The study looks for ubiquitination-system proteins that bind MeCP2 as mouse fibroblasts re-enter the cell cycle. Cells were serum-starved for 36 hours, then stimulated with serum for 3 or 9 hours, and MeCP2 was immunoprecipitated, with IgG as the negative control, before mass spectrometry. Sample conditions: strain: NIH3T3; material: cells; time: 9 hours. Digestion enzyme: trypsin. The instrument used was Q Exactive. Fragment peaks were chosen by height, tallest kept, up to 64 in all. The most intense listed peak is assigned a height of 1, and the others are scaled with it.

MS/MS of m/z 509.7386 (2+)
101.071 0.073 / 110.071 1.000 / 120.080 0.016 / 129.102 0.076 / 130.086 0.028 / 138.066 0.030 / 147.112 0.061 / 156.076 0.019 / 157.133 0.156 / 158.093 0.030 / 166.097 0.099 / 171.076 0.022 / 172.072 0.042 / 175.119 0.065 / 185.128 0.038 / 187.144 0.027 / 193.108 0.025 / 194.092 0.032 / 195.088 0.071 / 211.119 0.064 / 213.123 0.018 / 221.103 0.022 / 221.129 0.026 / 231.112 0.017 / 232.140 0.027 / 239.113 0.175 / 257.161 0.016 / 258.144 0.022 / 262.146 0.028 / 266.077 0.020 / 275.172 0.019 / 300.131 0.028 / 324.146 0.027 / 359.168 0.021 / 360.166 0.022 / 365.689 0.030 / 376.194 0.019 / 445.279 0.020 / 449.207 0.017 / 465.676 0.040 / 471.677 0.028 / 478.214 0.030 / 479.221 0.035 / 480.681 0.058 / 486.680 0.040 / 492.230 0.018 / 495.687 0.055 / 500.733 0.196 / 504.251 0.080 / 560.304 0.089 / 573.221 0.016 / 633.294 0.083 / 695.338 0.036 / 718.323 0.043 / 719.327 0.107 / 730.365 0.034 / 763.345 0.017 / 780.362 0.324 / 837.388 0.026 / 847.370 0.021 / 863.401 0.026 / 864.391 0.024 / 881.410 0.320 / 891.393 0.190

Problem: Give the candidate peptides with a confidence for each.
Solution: HTFEQNSR
P(correct): 99%

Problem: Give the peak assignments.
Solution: {"immonium Q": 101.07, "immonium H": 110.07, "immonium F": 120.08, "y(1)-NH3": 158.09, "y(1)": 175.12, "a(2)": 211.12, "b(2)-H2O": 221.10, "b(2)": 239.11, "y(3)-NH3": 359.17, "y(3)": 376.19, "precursor-H2O^2+": 500.73, "y(4)": 504.25, "y(5)": 633.29, "y(6)": 780.36, "y(7)-H2O": 863.40, "y(7)-NH3": 864.39, "y(7)": 881.41}